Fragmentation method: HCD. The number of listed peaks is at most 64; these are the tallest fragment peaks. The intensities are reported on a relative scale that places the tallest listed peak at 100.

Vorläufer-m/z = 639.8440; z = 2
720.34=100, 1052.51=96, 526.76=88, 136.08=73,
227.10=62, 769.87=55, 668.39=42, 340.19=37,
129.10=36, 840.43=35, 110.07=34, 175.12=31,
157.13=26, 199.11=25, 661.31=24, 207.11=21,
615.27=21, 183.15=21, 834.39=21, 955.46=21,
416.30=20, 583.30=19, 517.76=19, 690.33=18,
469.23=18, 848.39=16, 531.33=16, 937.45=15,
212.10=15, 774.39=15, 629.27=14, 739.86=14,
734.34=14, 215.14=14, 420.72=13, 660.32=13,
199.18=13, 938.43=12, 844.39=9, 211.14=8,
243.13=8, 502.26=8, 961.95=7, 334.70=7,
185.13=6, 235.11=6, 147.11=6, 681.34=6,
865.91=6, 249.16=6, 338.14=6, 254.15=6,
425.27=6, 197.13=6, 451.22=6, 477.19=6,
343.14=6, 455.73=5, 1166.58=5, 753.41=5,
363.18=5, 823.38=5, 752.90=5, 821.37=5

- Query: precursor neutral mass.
  Multiplying (m/z − 1.00728) by 2 gives a neutral mass of 1277.673 Da.

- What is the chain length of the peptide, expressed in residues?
  Its length is 11 residues.

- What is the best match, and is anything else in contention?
  ILPDGDHDLKR - almost certain

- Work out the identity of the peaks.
  110.07 immonium H, 175.12 y1, 199.18 a2, 334.70 y5++, 416.30 y3, 420.72 y7++, 469.23 y8-H2O++, 517.76 y9-H2O++, 526.76 y9++, 531.33 y4, 583.30 y10++, 668.39 y5, 840.43 y7, 937.45 y8-H2O, 938.43 y8-NH3, 955.46 y8, 1052.51 y9